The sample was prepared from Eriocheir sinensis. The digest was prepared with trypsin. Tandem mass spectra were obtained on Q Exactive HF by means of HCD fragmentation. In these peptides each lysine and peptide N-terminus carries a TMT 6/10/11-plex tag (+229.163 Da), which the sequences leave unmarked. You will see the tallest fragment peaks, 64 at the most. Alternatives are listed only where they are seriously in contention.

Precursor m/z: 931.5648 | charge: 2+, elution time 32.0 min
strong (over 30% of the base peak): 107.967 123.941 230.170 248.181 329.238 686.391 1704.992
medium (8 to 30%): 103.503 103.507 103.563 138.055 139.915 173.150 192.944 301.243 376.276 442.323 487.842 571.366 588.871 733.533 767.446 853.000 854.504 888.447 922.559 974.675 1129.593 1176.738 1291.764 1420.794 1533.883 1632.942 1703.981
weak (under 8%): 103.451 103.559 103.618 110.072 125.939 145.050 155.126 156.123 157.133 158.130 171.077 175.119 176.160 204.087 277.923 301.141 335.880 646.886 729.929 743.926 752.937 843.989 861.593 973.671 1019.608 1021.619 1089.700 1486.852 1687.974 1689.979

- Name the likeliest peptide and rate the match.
  VLEDSDLQKK, 99%

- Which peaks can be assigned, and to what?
  cleaved tag (230.17), a1 (301.24), b1 (329.24), y1 (376.28), b2 (442.32), b3 (571.37), y6²⁺ (588.87), b4 (686.39), y2 (733.53), b9²⁺ (743.93), y9²⁺ (767.45), y3 (861.59), b6 (888.45), prec-H2O²⁺ (922.56), y4 (974.68), y5 (1089.70), b8 (1129.59), y6 (1176.74), y7 (1291.76), y8 (1420.79), b9 (1486.85), y9 (1533.88)

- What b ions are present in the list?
  b1, b2, b3, b4, b6, b8 and b9.

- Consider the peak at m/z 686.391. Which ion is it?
  That's b4 at m/z 686.391, in other words the first 4 residues (VLED), charge 1+.

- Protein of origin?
  Heat shock protein 70 cognate 3 (HSC70-3, A0A158SHM1), residues 344 to 353; it is shared, with other genes numbering 1.

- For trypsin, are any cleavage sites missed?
  1 missed: after K9.